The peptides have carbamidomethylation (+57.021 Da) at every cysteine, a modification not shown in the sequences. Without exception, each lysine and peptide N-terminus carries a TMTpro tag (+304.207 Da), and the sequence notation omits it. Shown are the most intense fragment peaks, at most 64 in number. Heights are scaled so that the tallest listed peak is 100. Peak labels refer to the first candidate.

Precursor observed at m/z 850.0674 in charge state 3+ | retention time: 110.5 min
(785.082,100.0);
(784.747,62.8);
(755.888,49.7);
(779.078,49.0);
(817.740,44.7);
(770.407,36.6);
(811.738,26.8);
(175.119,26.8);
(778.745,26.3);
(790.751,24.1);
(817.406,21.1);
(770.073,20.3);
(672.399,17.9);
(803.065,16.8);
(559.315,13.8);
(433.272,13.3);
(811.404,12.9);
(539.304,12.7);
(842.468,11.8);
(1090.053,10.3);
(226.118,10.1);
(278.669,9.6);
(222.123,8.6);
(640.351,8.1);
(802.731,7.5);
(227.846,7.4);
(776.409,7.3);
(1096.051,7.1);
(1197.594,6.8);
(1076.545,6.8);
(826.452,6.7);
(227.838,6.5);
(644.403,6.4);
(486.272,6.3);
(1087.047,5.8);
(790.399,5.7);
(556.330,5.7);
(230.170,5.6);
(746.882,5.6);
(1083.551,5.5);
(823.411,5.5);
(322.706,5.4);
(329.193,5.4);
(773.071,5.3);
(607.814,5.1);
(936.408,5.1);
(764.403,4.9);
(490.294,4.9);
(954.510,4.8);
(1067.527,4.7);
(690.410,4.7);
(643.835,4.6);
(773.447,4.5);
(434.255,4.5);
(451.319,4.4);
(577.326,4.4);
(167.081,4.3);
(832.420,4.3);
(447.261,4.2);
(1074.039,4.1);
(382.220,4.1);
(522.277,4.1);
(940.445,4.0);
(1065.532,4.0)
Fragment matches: 175.119 (y1); 556.330 (y4); 278.669 (y4²⁺); 329.193 (y5²⁺); 486.272 (y8²⁺); 607.814 (y10²⁺); 755.888 (y13²⁺); 433.272 (b1); 490.294 (b2); 577.326 (b3); 690.410 (b4); 539.304 (y4-NH3); 640.351 (y5-NH3); 826.452 (y7-NH3); 954.510 (y8-NH3); 1083.551 (y9-NH3); 1197.594 (y10-NH3); 746.882 (y13-H2O²⁺); 790.399 (y14-H3PO4²⁺); 559.315 (b3-H2O); 672.399 (b4-H2O); 773.447 (b5-H3PO4); 940.445 (b6-H3PO4); 817.406 (parent-H3PO4³⁺); 382.220 (int PQR); 817.740 (parent-H3PO4³⁺ isotope)
Peptide candidates: {"QGSIT(ph)S(ph)PQANEQSVTPQRR": 0.95}
Intensity explained: 36%
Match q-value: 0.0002
Protein: Serine/arginine repetitive matrix protein 2 (SRRM2, Q9UQ35)
Order not shown by the fragments: T5-S6, P7-A9, N10-E11, Q12-V14, P16-R18

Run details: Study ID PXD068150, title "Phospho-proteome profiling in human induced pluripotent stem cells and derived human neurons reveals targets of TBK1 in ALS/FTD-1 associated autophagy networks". The sample under study is from Homo sapiens. Sample details: method: TMTpro 18-plex, Orbitrap HCD MS2. Digested with trypsin. For these spectra the fragmentation method was HCD.